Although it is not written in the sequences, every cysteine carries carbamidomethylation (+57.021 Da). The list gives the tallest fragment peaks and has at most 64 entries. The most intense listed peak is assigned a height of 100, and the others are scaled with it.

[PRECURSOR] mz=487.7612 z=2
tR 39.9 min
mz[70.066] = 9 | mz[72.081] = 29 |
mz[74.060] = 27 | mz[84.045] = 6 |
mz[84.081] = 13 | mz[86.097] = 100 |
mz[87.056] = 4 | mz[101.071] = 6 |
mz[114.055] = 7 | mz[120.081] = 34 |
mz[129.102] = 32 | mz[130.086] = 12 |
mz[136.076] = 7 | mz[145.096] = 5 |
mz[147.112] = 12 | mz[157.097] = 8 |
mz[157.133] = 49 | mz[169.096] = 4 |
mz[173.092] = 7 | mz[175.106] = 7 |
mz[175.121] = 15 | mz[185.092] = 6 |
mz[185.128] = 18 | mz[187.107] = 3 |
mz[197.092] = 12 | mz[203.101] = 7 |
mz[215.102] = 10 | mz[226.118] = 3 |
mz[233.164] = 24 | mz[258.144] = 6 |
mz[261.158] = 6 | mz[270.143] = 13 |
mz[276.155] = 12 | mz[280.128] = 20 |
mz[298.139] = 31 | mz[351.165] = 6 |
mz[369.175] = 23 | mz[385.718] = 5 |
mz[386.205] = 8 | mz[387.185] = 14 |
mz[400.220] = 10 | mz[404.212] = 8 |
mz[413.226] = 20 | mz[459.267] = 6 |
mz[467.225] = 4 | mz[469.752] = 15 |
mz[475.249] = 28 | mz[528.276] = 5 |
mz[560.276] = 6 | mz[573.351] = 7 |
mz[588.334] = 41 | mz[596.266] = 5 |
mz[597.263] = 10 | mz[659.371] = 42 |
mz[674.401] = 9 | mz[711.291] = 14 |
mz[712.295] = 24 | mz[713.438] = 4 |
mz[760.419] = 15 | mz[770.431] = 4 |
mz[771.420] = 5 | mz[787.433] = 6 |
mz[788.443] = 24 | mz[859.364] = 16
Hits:
1. [+42.0106]-ATTALAQEK - 0.99
Chemical formula: C41H71N11O16
Mass error: -0.2 ppm
Bonds covered: 8 of 8
Protein match: Elongation factor 1-delta (100117276, A0A7M7LIX1)
Location: 2-10
Organism: Nasonia vitripennis
Observed mass: 973.508 Da
Residues whose order the peaks leave open: none
Peaks accounted for:
- y1, 147.112
- y2, 276.155
- y3, 404.212
- y4, 475.249
- y5, 588.334
- y6, 659.371
- y7, 760.419
- b1, 114.055
- b2, 215.102
- b4, 387.185
- y1-H2O, 129.102
- y1-NH3, 130.086
- y2-H2O, 258.144
- y3-H2O, 386.205
- b2-H2O, 197.092
- b3-H2O, 298.139
- b4-H2O, 369.175
- a2, 187.107
- TA-CO internal, 145.096
- AL-CO internal, 157.133
- TA internal, 173.092
- TT-CO internal, 175.106
- TT-H2O internal, 185.092
- AL internal, 185.128
- TT internal, 203.101
- imm. T, 74.060
- imm. E-H2O, 84.045
- imm. K-NH3, 84.081
- imm. L/I, 86.097
- imm. Q, 101.071

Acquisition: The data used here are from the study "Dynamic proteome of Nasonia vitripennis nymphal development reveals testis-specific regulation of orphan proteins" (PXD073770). Species sampled: Nasonia vitripennis. Proteolytic enzyme: trypsin. Recorded on Q Exactive HF.